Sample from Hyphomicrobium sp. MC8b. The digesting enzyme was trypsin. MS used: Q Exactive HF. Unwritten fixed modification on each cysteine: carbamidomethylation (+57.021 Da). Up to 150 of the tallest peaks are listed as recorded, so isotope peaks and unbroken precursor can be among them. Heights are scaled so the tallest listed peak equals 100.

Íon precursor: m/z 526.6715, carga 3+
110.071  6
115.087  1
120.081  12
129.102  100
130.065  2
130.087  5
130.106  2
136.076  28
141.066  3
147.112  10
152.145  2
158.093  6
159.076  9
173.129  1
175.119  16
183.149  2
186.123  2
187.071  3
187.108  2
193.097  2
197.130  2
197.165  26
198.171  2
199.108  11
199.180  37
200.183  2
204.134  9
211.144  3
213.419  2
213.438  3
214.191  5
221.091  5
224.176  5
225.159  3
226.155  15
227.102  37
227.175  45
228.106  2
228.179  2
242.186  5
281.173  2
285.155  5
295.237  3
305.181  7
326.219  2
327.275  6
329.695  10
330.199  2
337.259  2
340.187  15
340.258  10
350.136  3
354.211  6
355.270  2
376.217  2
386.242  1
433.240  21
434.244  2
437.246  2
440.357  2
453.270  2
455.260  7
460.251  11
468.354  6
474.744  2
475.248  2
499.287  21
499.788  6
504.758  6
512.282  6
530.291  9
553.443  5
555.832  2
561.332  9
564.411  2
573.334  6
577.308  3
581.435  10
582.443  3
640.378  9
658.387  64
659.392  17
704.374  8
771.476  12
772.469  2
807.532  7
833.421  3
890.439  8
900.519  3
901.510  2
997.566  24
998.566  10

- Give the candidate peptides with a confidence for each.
  KILLLPEIPKGATGK
ID confidence: 99%

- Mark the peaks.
  147.112 y1, 204.134 y2, 305.181 y3, 376.217 y4, 433.240 y5, 561.332 y6, 281.173 y6(2+), 658.387 y7, 329.695 y7(2+), 771.476 y8, 386.242 y8(2+), 900.519 y9, 997.566 y10, 499.287 y10(2+), 555.832 y11(2+), 242.186 b2, 355.270 b3, 468.354 b4, 581.435 b5, 807.532 b7, 129.102 y1-18, 130.087 y1-17, 186.123 y2-18, 187.108 y2-17, 640.378 y7-18, 224.176 b2-18, 225.159 b2-17, 337.259 b3-18, 564.411 b5-17, 214.191 a2, 327.275 a3, 440.357 a4, 553.443 a5, 340.187 int LPE, 340.258 int ILL, 354.211 int PKGA, 453.270 int LLPE, 455.260 int PKGAT, 512.282 int PKGATG, 130.106 y1-18 isotope, 330.199 y7(2+) isotope, 434.244 y5 isotope, 499.788 y10(2+) isotope, 582.443 b5 isotope, 659.392 y7 isotope, 998.566 y10 isotope
Looks chimeric with: YGEMIGLDR (2+, m/z 527.26): 175.119 y1, 221.091 b2, 350.136 b3, 460.251 y4, 573.334 y5, 704.374 y6, 833.421 y7, 890.439 y8